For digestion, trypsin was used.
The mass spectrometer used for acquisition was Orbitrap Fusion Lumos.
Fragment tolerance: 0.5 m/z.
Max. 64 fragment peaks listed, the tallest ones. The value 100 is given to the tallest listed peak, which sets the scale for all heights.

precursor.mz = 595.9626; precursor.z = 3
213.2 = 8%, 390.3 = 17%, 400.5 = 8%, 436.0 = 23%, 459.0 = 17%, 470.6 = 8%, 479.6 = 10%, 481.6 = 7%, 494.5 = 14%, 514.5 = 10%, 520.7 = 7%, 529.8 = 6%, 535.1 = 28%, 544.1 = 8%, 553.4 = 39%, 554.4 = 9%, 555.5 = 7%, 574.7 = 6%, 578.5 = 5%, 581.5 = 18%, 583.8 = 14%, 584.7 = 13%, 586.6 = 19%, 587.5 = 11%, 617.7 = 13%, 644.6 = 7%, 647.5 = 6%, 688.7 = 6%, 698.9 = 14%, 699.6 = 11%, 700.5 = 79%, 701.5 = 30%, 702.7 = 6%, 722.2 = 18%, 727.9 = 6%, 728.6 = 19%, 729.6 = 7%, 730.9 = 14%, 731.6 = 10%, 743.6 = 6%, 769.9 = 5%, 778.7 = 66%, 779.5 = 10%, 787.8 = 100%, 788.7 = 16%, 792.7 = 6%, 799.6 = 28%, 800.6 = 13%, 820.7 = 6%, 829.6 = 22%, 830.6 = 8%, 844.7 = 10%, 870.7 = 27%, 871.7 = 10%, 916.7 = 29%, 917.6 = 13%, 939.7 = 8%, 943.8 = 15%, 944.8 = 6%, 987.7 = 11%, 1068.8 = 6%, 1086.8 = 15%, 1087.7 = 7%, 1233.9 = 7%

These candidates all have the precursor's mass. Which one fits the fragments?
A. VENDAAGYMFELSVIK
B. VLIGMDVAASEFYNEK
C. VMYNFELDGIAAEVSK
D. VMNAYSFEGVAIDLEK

B

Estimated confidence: 0.99
Marked peaks: y3 at 390.3, y4 at 553.4, y5 at 700.5, y6 at 829.6, y7 at 916.7, y7++ at 459.0, y8 at 987.7, y8++ at 494.5, y13++ at 730.9, y14++ at 787.8, b5 at 514.5, b7 at 728.6, b8 at 799.6, b8++ at 400.5, b9 at 870.7, b9++ at 436.0, b10++ at 479.6, b11 at 1086.8, b11++ at 544.1, b12 at 1233.9, b12++ at 617.7, b13++ at 698.9, b15++ at 820.7, y13-H2O++ at 722.2, y14-H2O++ at 778.7, b10-H2O at 939.7, b10-H2O++ at 470.6, b11-H2O at 1068.8, b11-H2O++ at 535.1, y4 13C at 554.4, y5 13C at 701.5, b7 13C at 729.6, b8 13C at 800.6, y6 13C at 830.6, b9 13C at 871.7, y7 13C at 917.6, b11 13C at 1087.7